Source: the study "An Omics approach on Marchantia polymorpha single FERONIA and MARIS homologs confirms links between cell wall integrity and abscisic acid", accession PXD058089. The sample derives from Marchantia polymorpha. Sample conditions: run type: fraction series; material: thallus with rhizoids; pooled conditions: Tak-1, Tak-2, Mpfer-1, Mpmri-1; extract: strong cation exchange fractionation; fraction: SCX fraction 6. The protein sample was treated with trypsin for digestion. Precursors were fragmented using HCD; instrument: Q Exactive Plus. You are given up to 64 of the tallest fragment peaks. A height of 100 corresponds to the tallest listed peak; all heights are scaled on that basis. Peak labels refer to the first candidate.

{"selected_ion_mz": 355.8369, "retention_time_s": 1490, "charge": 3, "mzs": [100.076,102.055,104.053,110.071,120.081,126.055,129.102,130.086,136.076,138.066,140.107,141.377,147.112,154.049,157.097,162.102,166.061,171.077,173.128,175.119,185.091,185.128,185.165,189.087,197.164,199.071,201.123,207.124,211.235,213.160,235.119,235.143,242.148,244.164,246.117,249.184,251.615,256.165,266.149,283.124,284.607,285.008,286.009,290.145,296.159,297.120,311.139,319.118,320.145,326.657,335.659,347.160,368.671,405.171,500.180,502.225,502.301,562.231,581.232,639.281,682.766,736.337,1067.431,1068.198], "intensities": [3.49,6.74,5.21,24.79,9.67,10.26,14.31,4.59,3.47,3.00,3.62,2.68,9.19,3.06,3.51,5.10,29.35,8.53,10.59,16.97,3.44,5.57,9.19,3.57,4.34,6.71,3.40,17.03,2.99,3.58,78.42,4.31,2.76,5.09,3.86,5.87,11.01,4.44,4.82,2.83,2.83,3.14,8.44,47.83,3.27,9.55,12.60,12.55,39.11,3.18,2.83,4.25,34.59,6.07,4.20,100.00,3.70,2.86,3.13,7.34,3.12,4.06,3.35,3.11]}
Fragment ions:
- y4, 502.225
- int PH, 235.119
- y2, 290.145
- y5(2+), 320.145
- y6(2+), 368.671
- Imm-H, 110.071
- int PH-CO, 207.124
- y1, 175.119
- y5-H2O(2+), 311.139
- y4(2+), 251.615
- int SL-CO, 173.128
- y5, 639.281
- a1, 102.055
- b2-H2O, 199.071
- y3, 405.171
- y6, 736.337
- y6(3+), 246.117
- a2, 189.087
- int SL, 201.123
Best match: ESLPHPDDR 99%
PTMs: none
Theoretical neutral mass: 1064.4887 Da
Precursor mass error: +0.2 ppm
Bond coverage: 6 of 8
Measured neutral mass: 1064.489 Da
Residues whose order the peaks leave open: E1-L3